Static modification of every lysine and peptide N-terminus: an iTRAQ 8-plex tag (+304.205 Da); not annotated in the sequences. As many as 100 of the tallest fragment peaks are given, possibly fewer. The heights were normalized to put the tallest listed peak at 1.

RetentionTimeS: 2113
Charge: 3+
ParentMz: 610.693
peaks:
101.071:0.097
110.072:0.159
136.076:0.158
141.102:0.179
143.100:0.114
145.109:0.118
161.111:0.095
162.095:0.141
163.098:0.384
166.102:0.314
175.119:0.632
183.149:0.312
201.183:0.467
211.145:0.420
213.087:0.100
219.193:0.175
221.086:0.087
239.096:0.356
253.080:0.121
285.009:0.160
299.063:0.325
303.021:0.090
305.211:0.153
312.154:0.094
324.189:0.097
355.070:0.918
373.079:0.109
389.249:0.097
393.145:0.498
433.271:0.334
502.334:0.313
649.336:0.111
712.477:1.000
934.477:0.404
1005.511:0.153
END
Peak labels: 101.07 is Q immonium, 175.12 is y1, 305.21 is intact tag, 389.25 is y3, 433.27 is b1, 502.33 is y4, 649.34 is b3, 712.48 is y6, 934.48 is b6, 1005.51 is b7
ID: QESLGDALPLIITR [firm]
Mods: only the fixed ones
Formula: C74[13C]7H140N21[15N]O25
Calculated monoisotopic mass: 1829.0565 Da
Cleavages seen: 8 of 13
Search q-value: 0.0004
Neutral mass: 1829.057 Da
Stretches of unproven order: E2-S3, L4-D6, P9-L10, I12-T13

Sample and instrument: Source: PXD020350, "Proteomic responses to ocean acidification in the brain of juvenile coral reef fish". The origin of the sample is Acanthochromis polyacanthus. Recorded for this sample: material: whole brain; time: juvenile, 5 weeks old; extract: protein, tryptic peptides, SCX fractionated; mixed channels: control and elevated CO2 (short-term, long-term, inter-generational) for sensitive and tolerant parental phenotypes. Digestion: trypsin. Data were collected on Q Exactive HF.